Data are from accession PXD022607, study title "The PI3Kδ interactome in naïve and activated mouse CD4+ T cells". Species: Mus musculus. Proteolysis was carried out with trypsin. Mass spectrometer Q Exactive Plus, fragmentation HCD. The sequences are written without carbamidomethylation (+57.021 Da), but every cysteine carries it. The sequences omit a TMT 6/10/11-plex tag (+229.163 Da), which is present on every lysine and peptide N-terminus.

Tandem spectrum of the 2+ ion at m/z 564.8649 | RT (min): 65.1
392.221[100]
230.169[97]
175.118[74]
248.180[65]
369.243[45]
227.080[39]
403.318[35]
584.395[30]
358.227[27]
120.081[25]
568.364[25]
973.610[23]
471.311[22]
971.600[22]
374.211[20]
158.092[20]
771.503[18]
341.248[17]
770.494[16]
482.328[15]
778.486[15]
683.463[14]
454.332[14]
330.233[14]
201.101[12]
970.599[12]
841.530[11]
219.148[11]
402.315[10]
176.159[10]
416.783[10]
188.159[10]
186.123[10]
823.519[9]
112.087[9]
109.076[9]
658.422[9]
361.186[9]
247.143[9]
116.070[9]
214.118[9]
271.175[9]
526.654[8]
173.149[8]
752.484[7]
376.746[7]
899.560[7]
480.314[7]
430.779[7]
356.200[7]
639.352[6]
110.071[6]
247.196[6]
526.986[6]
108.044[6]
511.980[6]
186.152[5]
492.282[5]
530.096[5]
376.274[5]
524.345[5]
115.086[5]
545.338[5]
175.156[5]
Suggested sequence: QLLVSALR (confident)
Mods: only the fixed ones
Elemental formula: C48[13C]4H94N13[15N]O13
Calculated mass: 1127.7229 Da
Mass error: -6.8 ppm
Explained intensity: 35%
Cleavages seen: 7 of 7
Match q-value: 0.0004
Organism: Mus musculus
Peak assignments: 112.087 is R-NH3 immonium, 158.092 is y1-NH3, 175.118 is y1, 230.169 is tag ion, 271.175 is y2-NH3, 330.233 is a1, 358.227 is b1, 471.311 is b2, 545.338 is y5, 584.395 is b3, 658.422 is y6, 683.463 is b4, 752.484 is b5-H2O, 770.494 is b5, 771.503 is y7, 823.519 is b6-H2O, 841.530 is b6